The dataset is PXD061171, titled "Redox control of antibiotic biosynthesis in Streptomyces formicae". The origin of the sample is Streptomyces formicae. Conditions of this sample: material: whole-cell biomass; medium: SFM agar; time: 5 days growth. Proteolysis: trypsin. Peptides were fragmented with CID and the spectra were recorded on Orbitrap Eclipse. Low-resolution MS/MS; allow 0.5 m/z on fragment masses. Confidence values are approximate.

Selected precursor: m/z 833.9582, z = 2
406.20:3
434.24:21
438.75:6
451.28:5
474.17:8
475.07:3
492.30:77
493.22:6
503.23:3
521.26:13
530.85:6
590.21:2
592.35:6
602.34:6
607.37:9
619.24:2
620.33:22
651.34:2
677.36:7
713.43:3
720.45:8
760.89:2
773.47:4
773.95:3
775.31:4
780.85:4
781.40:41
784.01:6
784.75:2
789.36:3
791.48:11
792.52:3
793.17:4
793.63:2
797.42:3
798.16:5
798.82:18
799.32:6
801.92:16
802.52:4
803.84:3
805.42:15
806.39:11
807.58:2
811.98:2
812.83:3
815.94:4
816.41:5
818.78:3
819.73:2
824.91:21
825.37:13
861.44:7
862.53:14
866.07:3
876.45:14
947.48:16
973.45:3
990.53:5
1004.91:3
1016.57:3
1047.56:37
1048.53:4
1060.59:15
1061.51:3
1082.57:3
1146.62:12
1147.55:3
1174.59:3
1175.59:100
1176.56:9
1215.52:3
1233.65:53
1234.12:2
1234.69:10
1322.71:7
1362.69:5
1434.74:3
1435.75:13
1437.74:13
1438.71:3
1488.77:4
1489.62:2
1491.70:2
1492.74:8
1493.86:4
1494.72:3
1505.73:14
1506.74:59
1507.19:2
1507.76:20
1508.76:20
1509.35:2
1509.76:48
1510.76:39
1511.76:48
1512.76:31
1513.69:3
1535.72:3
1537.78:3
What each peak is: {"406.20": "a1", "434.24": "b1", "474.17": "y4-H2O", "475.07": "y4-H2O M+1", "492.30": "y4", "503.23": "b2-H2O", "521.26": "b2", "592.35": "a3", "602.34": "b3-H2O", "607.37": "y5", "620.33": "b3", "677.36": "b4", "720.45": "y6", "773.47": "y7-H2O", "791.48": "y7", "792.52": "y7 M+1", "805.42": "b5", "824.91": "parent-H2O^2+", "862.53": "y8", "876.45": "b6", "947.48": "b7", "973.45": "y9-NH3", "990.53": "y9", "1047.56": "y10", "1048.53": "y10 M+1", "1060.59": "b8", "1061.51": "b8 M+1", "1146.62": "y11", "1147.55": "y11 M+1", "1175.59": "b9", "1176.56": "b9 M+1", "1233.65": "y12", "1322.71": "b10", "1435.75": "b11", "1492.74": "b12", "1493.86": "b12 M+1"}
Rank 1: [+304.2071]-ESVGQAALDFLGR
Estimated confidence: very strong
Monoisotopic mass: 1665.9011 Da | Precursor mass error: +0.5 ppm | Protein match: Transcriptional regulator, TetR family (KY5_5070c, A0A291QEV0) | Measured neutral mass: 1665.902 Da